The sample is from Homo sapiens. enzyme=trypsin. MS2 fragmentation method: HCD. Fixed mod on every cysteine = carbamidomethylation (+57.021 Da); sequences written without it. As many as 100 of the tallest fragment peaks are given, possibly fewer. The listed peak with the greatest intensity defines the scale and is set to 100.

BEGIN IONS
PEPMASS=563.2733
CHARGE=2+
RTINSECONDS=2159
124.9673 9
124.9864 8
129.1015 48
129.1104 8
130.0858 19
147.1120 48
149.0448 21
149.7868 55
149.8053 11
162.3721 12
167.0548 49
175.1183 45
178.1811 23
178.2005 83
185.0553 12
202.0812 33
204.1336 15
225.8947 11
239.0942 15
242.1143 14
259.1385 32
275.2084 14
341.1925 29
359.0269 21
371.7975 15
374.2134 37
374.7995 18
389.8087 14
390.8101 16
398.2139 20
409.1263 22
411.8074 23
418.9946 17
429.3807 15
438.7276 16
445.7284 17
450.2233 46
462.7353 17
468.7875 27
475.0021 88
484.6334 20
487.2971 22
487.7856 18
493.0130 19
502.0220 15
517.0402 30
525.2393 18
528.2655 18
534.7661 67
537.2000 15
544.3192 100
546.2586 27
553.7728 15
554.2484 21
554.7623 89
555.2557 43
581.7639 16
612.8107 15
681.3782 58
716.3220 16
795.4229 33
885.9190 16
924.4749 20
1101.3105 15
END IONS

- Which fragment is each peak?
  175.12 y1 | 185.06 b2-NH3 | 202.08 b2 | 341.19 y6²⁺ | 374.21 y3 | 398.21 y7²⁺ | 462.74 y8²⁺ | 487.30 y4 | 544.32 y5 | 554.76 prec-NH3²⁺ | 681.38 y6 | 795.42 y7

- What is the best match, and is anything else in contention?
  SNENHGIAQR [confident]

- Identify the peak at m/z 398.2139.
  The ion observed at m/z 398.2139 is y7²⁺. It represents the last 7 residues (NHGIAQR), charge 2+.

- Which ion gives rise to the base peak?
  Peak at m/z 544.3192, assigned y5: the last 5 residues (GIAQR), charge 1+.

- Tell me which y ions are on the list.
  y1, y3, y4, y5, y6, y7 and y8.

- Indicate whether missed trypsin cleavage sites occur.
  No missed cleavages.